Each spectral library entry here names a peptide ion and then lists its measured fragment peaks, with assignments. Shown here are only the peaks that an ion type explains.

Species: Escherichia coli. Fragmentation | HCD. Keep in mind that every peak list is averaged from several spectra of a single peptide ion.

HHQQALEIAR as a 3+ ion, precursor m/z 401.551
(672.405,189) [y6]
(602.279,231) [b5]
(601.367,507) [y5]
(531.242,193) [b4]
(488.283,889) [y4]
(470.272,210) [y4-H2O]
(403.183,134) [b3]
(385.173,300) [b3-H2O]
(359.240,550) [y3]
(301.643,234) [b5++]
(293.130,92) [b5-NH3++]
(275.125,559) [b2]
(266.125,902) [b4++]
(257.611,167) [b4-NH3++]
(246.156,250) [y2]
(229.130,215) [y2-NH3]
(202.095,237) [b3++]
(175.119,790) [y1]
(158.092,148) [y1-NH3]
(110.072,747) [immonium H]
(102.055,195) [immonium E]
(101.071,352) [immonium Q]
(86.097,1000) [immonium L/I]
(84.045,418) [immonium E-H2O]
Confidence: high, 99%

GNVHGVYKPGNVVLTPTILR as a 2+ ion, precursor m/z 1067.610
(1727.022,190) [y16]
(1669.999,60) [y15]
(1570.932,304) [y14]
(1535.834,35) [b15]
(1434.784,27) [b14]
(1407.868,207) [y13]
(1279.773,1000) [y12]
(1182.719,41) [y11]
(1059.101,62) [parent-NH3++]
(1058.604,31) [parent-H2O++]
(1011.655,22) [y9]
(932.544,85) [y17++]
(912.588,55) [y8]
(864.015,33) [y16++]
(855.446,268) [b8]
(813.519,55) [y7]
(727.352,302) [b7]
(710.327,24) [b7-NH3]
(700.438,72) [y6]
(699.357,80) [a7]
(599.387,136) [y5]
(582.361,22) [y5-NH3]
(564.288,567) [b6]
(547.263,35) [b6-NH3]
(546.279,23) [b6-H2O]
(536.294,208) [a6]
(465.220,312) [b5]
(457.219,48) [int HGVY]
(437.225,43) [a5]
(408.198,266) [b4]
(380.203,149) [a4]
(292.165,31) [int YK]
(288.203,21) [y2]
(195.088,47) [int HG]
(175.119,125) [y1]
(172.072,46) [b2]
Confidence: high, 99%

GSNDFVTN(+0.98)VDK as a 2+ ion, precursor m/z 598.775
(676.351,215) [y6]
(577.282,394) [y5]
(476.237,226) [y4]
(361.209,309) [y3]
(262.139,623) [y2]
(147.113,708) [y1]
(130.086,390) [y1-NH3]
(129.102,1000) [y1-H2O]
(120.081,552) [immonium F]
(87.055,620) [immonium N]
(84.081,924) [immonium K-NH3]
Confidence: high, 99%

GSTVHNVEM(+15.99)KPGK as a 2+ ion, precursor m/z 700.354
(1099.515,195) [b10]
(1055.526,276) [y9]
(918.469,305) [y8]
(854.475,136) [y8-CH4SO]
(824.390,192) [b8]
(804.428,151) [y7]
(695.348,183) [b7]
(691.346,519) [parent-H2O++]
(668.351,1000) [parent-CH4SO++]
(596.273,209) [b6]
(577.806,143) [y10++]
(528.267,511) [y9++]
(496.270,154) [y9-CH4SO++]
(482.236,309) [b5]
(454.240,151) [a5]
(327.167,152) [b4-H2O]
(301.187,942) [y3]
(228.098,261) [b3-H2O]
(147.113,170) [y1]
(129.102,292) [y1-H2O]
(110.072,256) [immonium H]
(102.055,161) [immonium E]
Confidence: high, 99%